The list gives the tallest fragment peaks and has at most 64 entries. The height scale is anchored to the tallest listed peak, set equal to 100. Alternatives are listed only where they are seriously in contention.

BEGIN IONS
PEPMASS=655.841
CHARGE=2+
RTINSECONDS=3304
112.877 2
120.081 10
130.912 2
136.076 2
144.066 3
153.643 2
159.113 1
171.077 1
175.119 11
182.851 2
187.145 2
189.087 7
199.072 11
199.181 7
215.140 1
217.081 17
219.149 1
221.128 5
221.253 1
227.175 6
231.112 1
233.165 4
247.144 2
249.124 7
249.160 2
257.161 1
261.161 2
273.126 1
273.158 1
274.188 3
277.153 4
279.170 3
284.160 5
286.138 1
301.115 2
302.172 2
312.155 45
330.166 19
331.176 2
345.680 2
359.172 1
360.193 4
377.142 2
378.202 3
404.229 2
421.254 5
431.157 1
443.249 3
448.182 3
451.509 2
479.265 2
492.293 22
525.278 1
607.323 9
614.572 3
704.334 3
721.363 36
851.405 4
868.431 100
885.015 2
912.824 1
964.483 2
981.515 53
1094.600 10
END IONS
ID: DTLLFNDAFVR
Reliability: confident, 99%
Elemental formula: C60H91N15O18
Calculated mass: 1309.6667 Da
Share of listed intensity explained: 85%
Backbone bonds with an ion: 9 of 10
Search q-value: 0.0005
From protein: Histone demethylase JHD2 (JHD2, P47156)
Location: 573-583
Neutral mass: 1309.667 Da
Order taken from the database: D1-T2
Assignments: 175.12 (y1), 274.19 (y2), 421.25 (y3), 492.29 (y4), 607.32 (y5), 721.36 (y6), 868.43 (y7), 981.52 (y8), 1094.60 (y9), 217.08 (b2), 330.17 (b3), 443.25 (b4), 257.16 (y2-NH3), 404.23 (y3-NH3), 704.33 (y6-NH3), 851.41 (y7-NH3), 964.48 (y8-NH3), 199.07 (b2-H2O), 312.16 (b3-H2O), 189.09 (a2), 302.17 (a3), 187.15 (int(TL-CO)), 199.18 (int(LL-CO)), 215.14 (int(TL)), 219.15 (int(FV-CO)), 227.18 (int(LL)), 233.17 (int(LF-CO)), 247.14 (int(FV)), 261.16 (int(LF)), 301.12 (int(NDA)), 448.18 (int(FNDA)), 120.08 (immonium F)

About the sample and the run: The sample was taken from Saccharomyces cerevisiae. The sample: material: affinity-purified protein complexes from cell lysate; medium: YPD rich medium; time: grown to OD600 1.0; extract: anti-FLAG or IgG bead affinity purification, on-bead trypsin digest. Digestion enzyme: trypsin. The measurements used Q Exactive HF as the mass spectrometer and HCD for fragmentation.